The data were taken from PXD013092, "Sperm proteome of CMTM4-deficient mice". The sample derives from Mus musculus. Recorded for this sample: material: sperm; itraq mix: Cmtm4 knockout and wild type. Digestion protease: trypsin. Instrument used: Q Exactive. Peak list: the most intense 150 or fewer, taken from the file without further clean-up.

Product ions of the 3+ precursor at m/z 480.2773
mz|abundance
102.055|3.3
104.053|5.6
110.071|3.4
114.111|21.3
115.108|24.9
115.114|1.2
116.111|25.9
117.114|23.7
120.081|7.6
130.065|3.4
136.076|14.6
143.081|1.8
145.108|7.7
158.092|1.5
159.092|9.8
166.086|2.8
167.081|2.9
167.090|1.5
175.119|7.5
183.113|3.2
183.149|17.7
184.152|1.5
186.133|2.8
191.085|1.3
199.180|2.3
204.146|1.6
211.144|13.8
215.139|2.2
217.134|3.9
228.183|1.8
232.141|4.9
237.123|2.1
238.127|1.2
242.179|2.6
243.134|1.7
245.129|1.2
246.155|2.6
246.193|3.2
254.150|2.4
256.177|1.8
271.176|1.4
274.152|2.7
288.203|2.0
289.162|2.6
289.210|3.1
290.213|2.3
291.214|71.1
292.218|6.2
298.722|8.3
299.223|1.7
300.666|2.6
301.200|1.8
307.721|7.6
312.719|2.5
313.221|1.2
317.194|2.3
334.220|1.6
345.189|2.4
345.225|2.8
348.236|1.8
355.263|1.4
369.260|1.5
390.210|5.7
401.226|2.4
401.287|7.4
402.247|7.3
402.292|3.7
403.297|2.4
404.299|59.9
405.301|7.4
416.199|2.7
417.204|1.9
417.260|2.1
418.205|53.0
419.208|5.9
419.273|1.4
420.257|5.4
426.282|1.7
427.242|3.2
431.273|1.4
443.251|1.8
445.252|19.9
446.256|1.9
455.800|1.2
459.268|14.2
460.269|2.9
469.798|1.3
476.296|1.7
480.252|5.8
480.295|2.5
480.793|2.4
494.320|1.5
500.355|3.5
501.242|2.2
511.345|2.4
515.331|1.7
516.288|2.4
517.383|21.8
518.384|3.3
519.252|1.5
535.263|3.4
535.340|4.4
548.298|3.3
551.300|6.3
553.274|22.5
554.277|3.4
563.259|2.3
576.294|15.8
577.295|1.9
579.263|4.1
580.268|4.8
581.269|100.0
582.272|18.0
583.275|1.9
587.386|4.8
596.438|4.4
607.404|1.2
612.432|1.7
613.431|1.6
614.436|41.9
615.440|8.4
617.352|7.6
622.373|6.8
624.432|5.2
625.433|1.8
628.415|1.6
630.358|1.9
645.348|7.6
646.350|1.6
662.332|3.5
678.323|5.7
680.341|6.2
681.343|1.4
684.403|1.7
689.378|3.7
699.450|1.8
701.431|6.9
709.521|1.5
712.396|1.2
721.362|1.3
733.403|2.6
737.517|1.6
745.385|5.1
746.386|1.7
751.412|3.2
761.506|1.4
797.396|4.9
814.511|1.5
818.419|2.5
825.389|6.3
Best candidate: [+144.1021]-SGEYPFPLIK[+144.1021]
Match probability: 0.99
Modifications: an iTRAQ 4-plex tag on the N-terminus and an iTRAQ 4-plex tag on K10; Formula: C64[13C]6H107N13[15N]2O17; Calculated monoisotopic mass: 1437.8111 Da; Matched intensity: 64%; Bonds covered: 9 of 9; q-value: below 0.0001; Protein match: Medium-chain specific acyl-CoA dehydrogenase, mitochondrial (Acadm, P45952)
Fragment ions: 581.269 = b4 | 291.214 = y1 | 404.299 = y2 | 418.205 = b3 | 614.436 = y4 | 116.111 = tag reporter | 115.108 = tag reporter | 117.114 = tag reporter | 553.274 = a4 | 517.383 = y3 | 114.111 = tag reporter | 582.272 = b4 13C | 183.149 = int(PL-CO) | 136.076 = immonium Y | 211.144 = int(PL) | 615.440 = y4 13C | 145.108 = intact tag | 307.721 = y4(2+) | 120.081 = immonium F | 405.301 = y2 13C | 825.389 = b6 | 292.218 = y1 13C | 419.208 = b3 13C | 678.323 = b5 | 390.210 = a3 | 232.141 = b1 | 797.396 = a6 | 217.134 = int(PF-CO) | 500.355 = y3-NH3 | 554.277 = a4 13C | 518.384 = y3 13C | 102.055 = immonium E | 289.162 = b2 | 563.259 = b4-H2O | 583.275 = b4 13C2 | 204.146 = a1 | 184.152 = int(PL-CO) 13C | 761.506 = y5 | 115.114 = tag reporter | 245.129 = int(PF)